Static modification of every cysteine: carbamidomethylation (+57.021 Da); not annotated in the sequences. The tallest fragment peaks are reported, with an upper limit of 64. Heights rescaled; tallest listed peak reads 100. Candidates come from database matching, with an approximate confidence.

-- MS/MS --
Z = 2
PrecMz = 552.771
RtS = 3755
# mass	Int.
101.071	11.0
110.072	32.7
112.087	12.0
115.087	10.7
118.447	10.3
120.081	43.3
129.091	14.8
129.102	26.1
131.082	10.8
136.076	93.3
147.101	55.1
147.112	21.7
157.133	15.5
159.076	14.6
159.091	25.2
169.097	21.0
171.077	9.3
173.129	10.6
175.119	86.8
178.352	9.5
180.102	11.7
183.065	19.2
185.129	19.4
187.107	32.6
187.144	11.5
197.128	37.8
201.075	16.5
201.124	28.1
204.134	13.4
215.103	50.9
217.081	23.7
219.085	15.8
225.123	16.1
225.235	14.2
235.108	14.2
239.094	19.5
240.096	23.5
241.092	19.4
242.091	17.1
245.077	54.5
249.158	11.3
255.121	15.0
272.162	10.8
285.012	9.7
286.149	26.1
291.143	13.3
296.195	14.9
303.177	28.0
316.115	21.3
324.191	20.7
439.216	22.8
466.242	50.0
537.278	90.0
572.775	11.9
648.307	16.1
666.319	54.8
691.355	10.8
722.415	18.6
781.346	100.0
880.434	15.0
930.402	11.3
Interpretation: [Gln->pyro-Glu]-QLVDEAYQR [very strong]
Modified residues: cyclisation to pyroglutamate on the N-terminus; Elemental formula: C48H73N13O17; Monoisotopic mass: 1103.5247 Da; Cleavages seen: 7 of 8; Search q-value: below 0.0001; Protein: PPM-type phosphatase domain-containing protein (CHLRE_01g030200v5, A8HQG8); Location: 394-402; Taxon: Chlamydomonas reinhardtii; Measured neutral mass: 1103.527 Da; Residues whose order the peaks leave open: Q1-L2
Matched peaks: 101.07 is Imm-Q, 112.09 is Imm-R-NH3, 136.08 is Imm-Y, 175.12 is y1, 187.11 is VD-CO internal, 197.13 is a2, 215.10 is VD internal, 217.08 is DE-CO internal, 225.12 is b2, 235.11 is AY internal, 245.08 is DE internal, 286.15 is y2-NH3, 296.20 is a3, 303.18 is y2, 316.12 is DEA internal, 324.19 is b3, 439.22 is b4, 466.24 is y3, 537.28 is y4, 648.31 is y5-H2O, 666.32 is y5, 781.35 is y6

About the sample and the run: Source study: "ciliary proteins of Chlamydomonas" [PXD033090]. Origin (species): Chlamydomonas reinhardtii. Conditions of this sample: strain: 21gr (CC-1690, mt+); genotype: wild type; material: cilia. The peptides come from proteins digested with trypsin. MS2 spectra: HCD, acquired on Q Exactive HF.